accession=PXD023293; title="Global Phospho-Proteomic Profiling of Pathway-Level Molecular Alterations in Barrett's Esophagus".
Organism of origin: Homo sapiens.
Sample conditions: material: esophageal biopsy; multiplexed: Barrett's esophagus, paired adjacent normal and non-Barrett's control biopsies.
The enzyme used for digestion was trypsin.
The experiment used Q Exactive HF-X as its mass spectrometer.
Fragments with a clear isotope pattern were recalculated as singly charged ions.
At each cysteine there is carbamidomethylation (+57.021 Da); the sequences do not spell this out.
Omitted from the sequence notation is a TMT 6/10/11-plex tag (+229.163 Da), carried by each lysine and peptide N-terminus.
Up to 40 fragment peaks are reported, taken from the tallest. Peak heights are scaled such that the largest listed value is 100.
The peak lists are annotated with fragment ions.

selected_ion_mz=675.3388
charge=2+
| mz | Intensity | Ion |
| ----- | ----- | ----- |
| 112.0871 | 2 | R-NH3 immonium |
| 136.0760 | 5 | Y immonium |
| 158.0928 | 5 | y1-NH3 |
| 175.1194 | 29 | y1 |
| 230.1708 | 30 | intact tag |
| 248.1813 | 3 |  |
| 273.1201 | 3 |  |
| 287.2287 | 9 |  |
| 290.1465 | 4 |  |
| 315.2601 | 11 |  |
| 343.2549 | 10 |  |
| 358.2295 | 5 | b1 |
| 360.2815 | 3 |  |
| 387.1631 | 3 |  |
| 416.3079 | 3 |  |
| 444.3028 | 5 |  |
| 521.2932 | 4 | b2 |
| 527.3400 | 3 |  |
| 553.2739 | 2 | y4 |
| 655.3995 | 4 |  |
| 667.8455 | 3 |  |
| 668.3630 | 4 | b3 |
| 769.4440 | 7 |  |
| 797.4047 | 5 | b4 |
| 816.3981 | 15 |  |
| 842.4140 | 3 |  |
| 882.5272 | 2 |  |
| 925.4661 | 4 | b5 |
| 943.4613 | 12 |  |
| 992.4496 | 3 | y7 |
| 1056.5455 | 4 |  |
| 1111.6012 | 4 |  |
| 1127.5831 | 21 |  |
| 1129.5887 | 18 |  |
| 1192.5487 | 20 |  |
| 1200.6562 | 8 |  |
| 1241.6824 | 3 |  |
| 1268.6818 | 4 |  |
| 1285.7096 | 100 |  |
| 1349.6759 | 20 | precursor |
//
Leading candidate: QYFEQYSR
Conf.: near certain, 99%
Mods: only the fixed ones
Chemical formula: C59[13C]4H89N14[15N]O18
Mass error: +1.2 ppm
Intensity explained: 29%
Backbone bonds with an ion: 6 of 7
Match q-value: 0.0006
Order not fixed by the main ion series: Y6-S7